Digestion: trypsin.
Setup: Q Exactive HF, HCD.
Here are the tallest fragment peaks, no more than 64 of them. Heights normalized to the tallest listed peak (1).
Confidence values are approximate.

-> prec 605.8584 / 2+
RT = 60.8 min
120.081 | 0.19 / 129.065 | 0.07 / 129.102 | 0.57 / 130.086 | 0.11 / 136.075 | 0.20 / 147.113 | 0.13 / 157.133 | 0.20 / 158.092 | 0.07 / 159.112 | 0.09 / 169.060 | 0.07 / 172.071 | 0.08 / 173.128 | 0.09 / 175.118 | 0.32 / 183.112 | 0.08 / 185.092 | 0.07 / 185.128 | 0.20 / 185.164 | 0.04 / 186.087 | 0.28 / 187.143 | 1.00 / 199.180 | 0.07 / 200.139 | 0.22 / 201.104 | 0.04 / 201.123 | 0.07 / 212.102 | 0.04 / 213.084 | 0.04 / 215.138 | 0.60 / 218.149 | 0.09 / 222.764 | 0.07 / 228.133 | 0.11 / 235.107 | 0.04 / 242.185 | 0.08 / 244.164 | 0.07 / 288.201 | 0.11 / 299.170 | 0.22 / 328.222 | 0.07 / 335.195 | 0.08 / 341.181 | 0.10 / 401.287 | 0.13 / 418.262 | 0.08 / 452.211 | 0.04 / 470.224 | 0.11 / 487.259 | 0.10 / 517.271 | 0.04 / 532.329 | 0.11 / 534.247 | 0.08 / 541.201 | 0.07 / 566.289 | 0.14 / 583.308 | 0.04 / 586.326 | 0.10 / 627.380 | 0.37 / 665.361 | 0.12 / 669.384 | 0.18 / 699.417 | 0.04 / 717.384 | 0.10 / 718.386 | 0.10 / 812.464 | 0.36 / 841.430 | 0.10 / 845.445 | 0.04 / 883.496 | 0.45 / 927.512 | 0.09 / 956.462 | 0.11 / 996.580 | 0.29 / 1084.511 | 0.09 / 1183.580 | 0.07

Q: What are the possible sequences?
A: TLLAGQPELLR
P(correct): 99%

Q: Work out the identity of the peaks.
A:
158.09,y(1)-NH3
175.12,y(1)
187.14,a(2)
215.14,b(2)
288.20,y(2)
328.22,b(3)
401.29,y(3)
627.38,y(5)
812.46,y(7)
883.50,y(8)
996.58,y(9)
Likely co-fragmented peptide: IANLLKPDKEIVQDGDHMIIR (4+), giving b(2) 185.13, b(3) 299.17, y(4) 532.33, y(5) 669.38, y(7) 841.43, y(8) 956.46, y(9) 1084.51, y(10) 1183.58